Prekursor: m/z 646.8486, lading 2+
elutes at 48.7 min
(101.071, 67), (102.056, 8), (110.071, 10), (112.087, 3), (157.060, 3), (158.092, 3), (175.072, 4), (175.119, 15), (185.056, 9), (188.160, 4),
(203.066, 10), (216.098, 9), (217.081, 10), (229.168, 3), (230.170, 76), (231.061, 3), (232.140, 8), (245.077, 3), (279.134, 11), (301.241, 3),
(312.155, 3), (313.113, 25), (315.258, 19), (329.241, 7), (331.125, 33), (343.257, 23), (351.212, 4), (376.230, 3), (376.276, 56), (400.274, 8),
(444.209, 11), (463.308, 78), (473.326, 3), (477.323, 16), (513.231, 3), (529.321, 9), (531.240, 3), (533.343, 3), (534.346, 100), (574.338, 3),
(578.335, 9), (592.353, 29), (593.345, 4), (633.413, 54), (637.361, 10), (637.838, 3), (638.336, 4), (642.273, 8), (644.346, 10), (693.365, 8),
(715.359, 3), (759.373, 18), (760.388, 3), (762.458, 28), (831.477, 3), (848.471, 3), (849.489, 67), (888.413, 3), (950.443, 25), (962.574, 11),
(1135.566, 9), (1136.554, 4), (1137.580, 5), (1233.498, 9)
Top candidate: DSQLSEVASK(tmt)
How sure: high
Elemental formula: C51[13C]4H94N13[15N]O21
Mass error: +0.3 ppm
Share of listed intensity explained: 68%
Bonds covered: 8 of 9
Taxon: Mus musculus
Residues whose order the peaks leave open: D1-S2
Identified fragments: 101.071 = immonium Q, 102.056 = immonium E, 175.072 = a2+, 185.056 = b2-H2O+, 203.066 = b2+, 216.098 = int SQ, 217.081 = int SE, 230.170 = intact tag, 313.113 = b3-H2O+, 331.125 = b3+, 376.276 = y1+, 444.209 = b4+, 463.308 = y2+, 513.231 = b5-H2O+, 531.240 = b5+, 534.346 = y3+, 633.413 = y4+, 637.838 = prec-H2O++, 638.336 = prec-NH3++, 642.273 = b6-H2O+, 762.458 = y5+, 831.477 = y6-H2O+, 849.489 = y6+, 962.574 = y7+

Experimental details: The sample originates from Mus musculus. The study asks how loss of the tRNA-modifying Elongator subunit Elp3 changes the proteome of mouse bone marrow myeloid progenitors. Three pooled control (Elp3fl/fl) and three Elp3-deficient (Elp3fl/fl vav-iCre) samples were labelled with TMT 6-plex, combined and analysed together. Protein cleavage by trypsin. The instrument was Q Exactive.